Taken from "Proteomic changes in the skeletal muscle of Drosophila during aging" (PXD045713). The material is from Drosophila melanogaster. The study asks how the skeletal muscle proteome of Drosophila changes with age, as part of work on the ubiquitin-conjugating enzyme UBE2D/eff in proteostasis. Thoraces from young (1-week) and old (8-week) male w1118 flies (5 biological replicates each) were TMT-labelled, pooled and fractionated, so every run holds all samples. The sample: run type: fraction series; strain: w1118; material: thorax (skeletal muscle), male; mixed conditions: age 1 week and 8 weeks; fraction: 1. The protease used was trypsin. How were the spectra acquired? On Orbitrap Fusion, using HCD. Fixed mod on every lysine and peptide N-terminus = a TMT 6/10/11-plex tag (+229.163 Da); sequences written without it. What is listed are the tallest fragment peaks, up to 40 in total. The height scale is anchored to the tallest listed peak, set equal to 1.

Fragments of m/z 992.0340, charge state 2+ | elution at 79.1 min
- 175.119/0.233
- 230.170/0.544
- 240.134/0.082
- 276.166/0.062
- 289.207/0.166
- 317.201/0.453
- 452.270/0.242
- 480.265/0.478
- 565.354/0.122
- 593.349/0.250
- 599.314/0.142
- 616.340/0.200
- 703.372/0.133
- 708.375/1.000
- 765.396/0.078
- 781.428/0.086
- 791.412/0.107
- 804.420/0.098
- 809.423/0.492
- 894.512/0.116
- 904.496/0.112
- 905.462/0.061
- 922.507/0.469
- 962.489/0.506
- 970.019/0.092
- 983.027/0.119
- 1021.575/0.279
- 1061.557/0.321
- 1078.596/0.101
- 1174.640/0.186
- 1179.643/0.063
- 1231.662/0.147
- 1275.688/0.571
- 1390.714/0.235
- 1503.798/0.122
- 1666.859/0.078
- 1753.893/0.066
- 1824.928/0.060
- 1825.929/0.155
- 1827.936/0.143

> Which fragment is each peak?
175.12 [y1 +R]; 276.17 [y2 +T]; 616.34 [y6]; 703.37 [y7 +S]; 804.42 [y8 +T]; 905.46 [y9 +T]; 962.49 [y10 +G]; 1061.56 [y11 +V]; 1174.64 [y12 +L]; 1275.69 [y13 +T]; 1390.71 [y14 +D]; 1503.80 [y15 +L]; 1666.86 [y16 +Y]; 317.20 [b1 +S]; 480.27 [b2 +Y]; 593.35 [b3 +L]; 708.38 [b4 +D]; 809.42 [b5 +T]; 922.51 [b6 +L]; 1021.58 [b7 +V]; 1078.60 [b8 +G]; 1179.64 [b9 +T]; 599.31 [y6-NH3]; 791.41 [b5-H2O]; 904.50 [b6-H2O]; 289.21 [a1]; 452.27 [a2]; 565.35 [a3]; 781.43 [a5]; 894.51 [a6]; 983.03 [precursor-H2O++]; 240.13 [int. PAA]; 230.17 [whole tag]

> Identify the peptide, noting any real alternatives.
SYLDTLVGTTSPAATTR
Match probability: 99%
Also possible: none